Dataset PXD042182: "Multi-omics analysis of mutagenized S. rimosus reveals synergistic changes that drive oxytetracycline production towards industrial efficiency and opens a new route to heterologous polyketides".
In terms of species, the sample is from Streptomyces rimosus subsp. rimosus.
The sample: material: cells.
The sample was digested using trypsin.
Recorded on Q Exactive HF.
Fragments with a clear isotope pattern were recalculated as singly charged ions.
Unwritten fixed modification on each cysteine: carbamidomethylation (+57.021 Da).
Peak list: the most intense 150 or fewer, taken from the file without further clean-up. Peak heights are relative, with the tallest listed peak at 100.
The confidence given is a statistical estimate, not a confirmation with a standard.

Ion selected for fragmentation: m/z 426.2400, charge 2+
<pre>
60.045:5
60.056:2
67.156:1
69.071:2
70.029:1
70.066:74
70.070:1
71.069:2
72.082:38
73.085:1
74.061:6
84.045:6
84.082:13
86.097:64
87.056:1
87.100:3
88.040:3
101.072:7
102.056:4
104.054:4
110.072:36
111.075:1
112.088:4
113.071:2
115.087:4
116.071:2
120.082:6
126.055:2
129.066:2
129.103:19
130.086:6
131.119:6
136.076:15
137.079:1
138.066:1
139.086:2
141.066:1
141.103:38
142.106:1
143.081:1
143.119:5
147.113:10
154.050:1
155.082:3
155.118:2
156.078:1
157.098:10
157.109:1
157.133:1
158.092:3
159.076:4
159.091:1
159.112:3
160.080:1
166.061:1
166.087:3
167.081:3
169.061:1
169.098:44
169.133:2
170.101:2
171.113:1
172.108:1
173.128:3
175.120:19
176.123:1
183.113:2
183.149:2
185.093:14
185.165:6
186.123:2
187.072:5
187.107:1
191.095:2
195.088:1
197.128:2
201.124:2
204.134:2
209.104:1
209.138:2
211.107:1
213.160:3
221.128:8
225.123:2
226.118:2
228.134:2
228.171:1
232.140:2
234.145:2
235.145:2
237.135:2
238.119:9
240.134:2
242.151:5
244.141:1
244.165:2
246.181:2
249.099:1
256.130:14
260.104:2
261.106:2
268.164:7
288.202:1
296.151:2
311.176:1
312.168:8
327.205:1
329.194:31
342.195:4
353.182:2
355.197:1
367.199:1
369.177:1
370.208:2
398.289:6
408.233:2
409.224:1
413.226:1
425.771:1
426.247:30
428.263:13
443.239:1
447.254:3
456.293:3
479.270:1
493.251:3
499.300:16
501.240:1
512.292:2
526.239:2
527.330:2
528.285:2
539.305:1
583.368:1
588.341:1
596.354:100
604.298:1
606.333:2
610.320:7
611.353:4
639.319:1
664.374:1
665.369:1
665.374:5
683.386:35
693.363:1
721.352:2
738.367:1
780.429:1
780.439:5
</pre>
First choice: APSPAVPGR - near certain, 99%
Modifications: none; Formula: C37H62N12O11; Theoretical neutral mass: 850.4661 Da; Mass error: -0.8 ppm; Backbone bonds with an ion: 8 of 8; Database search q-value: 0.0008; Protein: D-glycero-alpha-D-manno-heptose 1-phosphate guanylyltransferase (hddC1, A0ABY3Z569); Position in protein: 242-250; Observed mass: 850.465 Da
Fragment matches: imm(S) = 60.05, imm(P) = 70.07, imm(P) isotope = 71.07, imm(V) = 72.08, imm(V) isotope = 73.09, imm(R-NH3) = 112.09, a2 = 141.10, a2 isotope = 142.11, int. AV-CO = 143.12, int. PG = 155.08, int. PS-CO = 157.10, y1-H2O = 157.11, y1-NH3 = 158.09, int. PS-H2O = 167.08, b2 = 169.10, int. VP-CO = 169.13, b2 isotope = 170.10, int. AV = 171.11, y1 = 175.12, y1 isotope = 176.12, int. PS = 185.09, int. VP = 197.13, a3 = 228.13, y2 = 232.14, b3-H2O = 238.12, b3 = 256.13, int. PAV = 268.16, y3-NH3 = 312.17, y3 = 329.19, y7^2+ = 342.20, b4 = 353.18, int. SPAV = 355.20, y4 = 428.26, y5 = 499.30, y6 = 596.35, y7-H2O = 665.37, y7 = 683.39, y8 = 780.44